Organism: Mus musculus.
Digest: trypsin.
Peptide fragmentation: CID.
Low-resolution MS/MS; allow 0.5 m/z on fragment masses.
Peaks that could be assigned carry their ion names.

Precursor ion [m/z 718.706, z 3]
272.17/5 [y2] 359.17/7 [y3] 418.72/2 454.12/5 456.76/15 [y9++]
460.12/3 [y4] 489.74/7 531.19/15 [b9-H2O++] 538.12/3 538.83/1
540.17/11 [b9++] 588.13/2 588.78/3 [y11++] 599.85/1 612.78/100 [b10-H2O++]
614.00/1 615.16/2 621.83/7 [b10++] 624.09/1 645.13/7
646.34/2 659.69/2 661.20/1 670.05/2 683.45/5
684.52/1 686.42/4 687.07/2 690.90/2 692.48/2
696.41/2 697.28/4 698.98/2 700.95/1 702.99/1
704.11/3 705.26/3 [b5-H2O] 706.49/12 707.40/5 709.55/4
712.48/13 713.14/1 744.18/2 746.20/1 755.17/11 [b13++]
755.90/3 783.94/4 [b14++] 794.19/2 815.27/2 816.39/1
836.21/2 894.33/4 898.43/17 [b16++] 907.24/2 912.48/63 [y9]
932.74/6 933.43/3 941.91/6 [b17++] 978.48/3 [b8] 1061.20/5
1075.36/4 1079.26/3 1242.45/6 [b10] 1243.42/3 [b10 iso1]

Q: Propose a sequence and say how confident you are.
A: [+229.1629]-GSEGYLAATYPAVGQTSPR, 0.99

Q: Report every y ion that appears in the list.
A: y2, y3, y4, y9 and y11.

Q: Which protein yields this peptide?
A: Neurofibromin (Nf1, Q04690), residues 2501 to 2519.